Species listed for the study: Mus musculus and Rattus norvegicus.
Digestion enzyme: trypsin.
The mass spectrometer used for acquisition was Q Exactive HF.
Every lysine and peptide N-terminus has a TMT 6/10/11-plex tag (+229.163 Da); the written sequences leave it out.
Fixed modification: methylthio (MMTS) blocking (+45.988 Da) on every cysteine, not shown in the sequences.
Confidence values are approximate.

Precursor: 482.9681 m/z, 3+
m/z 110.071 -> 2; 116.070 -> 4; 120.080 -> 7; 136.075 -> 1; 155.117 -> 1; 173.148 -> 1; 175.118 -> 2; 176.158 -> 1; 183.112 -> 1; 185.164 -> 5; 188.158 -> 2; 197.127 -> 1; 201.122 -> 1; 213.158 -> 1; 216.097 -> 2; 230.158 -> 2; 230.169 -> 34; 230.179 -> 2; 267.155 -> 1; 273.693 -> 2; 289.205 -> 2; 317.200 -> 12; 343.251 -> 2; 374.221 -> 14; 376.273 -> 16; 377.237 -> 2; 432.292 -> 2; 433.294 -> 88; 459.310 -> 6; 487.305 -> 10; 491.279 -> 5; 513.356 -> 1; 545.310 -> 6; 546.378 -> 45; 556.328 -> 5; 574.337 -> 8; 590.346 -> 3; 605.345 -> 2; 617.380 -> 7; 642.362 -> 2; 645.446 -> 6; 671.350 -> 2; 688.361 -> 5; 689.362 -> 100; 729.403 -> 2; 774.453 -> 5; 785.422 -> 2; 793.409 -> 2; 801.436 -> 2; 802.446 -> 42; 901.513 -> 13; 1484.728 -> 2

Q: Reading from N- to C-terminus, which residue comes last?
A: K (lysine).

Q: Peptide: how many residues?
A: 10 residues.

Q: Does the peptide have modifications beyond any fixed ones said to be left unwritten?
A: The answer is no.

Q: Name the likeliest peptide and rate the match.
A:
- SGLSDIVLGK (confident, 99%)

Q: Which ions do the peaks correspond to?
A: y1 (376.273), y2 (433.294), y3 (546.378), y3++ (273.693), y4 (645.446), b1 (317.200), b2 (374.221), b3 (487.305), b4 (574.337), b5 (689.362), b6 (802.446), b7 (901.513), b4-H2O (556.328), b5-H2O (671.350), a1 (289.205), a3 (459.310), a6 (774.453), int. LS-H2O (183.112), int. IV-CO (185.164), int. LS (201.122), int. IV (213.158), cleaved tag (230.169)

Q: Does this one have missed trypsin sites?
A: Count: 0.

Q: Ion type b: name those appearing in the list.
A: b1, b2, b3, b4, b5, b6 and b7.